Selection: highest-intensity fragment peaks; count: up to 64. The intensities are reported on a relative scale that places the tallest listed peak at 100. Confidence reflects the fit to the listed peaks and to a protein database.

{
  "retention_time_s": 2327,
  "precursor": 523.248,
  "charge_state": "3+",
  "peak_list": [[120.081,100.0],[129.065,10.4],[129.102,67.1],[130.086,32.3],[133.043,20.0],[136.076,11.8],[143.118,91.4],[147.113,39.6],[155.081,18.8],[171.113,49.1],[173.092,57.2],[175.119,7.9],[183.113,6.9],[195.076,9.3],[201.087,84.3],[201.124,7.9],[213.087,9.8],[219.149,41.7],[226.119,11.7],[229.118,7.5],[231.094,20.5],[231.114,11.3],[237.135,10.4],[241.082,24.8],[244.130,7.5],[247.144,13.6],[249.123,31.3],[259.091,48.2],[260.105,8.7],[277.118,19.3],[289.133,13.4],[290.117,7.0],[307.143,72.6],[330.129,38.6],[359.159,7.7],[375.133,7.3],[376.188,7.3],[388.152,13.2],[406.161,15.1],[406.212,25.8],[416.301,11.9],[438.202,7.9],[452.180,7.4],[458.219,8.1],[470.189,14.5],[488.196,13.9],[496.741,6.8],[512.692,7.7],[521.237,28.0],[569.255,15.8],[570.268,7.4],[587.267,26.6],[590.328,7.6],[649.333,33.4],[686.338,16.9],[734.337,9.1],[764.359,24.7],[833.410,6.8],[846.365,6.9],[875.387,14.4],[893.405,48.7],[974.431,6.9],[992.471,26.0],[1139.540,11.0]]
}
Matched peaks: 120.081 (F immonium); 143.118 (a2); 201.087 (int. AE); 307.143 (y2); 129.102 (y1-H2O); 173.092 (int. AE-CO); 171.113 (b2); 893.405 (y7); 259.091 (int. EE); 219.149 (int. FV-CO); 147.113 (y1); 330.129 (int. AEE); 649.333 (y5); 130.086 (y1-NH3); 249.123 (int. EF-CO); 521.237 (y4); 992.471 (y8); 406.212 (y3); 241.082 (int. EE-H2O); 764.359 (y6); 133.043 (C(cam) immonium); 277.118 (int. EF); 406.161 (int. EEF); 875.387 (y7-H2O); 488.196 (int. EDKD); 247.144 (int. FV); 289.133 (y2-H2O); 388.152 (int. EEF-H2O); 1139.540 (y9); 260.105 (int. VC[+57.0215]); 201.124 (int. VE-CO); 438.202 (y7-H2O(2+)); 359.159 (int. DKD); 244.130 (int. DK); 229.118 (int. VE); 570.268 (y9(2+)); 375.133 (int. DVC[+57.0215]); 376.188 (int. EFV); 290.117 (y2-NH3); 496.741 (y8(2+))
Suggested sequence: VAEEFVEDKDVC[+57.0215]K [very high, 99%]
Molecular formula: C67H106N16O25S
Calculated mass: 1566.7236 Da
Explained intensity: 81%
Bond coverage: 10 of 12
Order not fixed by the main ion series: V1-A2

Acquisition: Proteins were proteolysed with trypsin. Run on Q Exactive.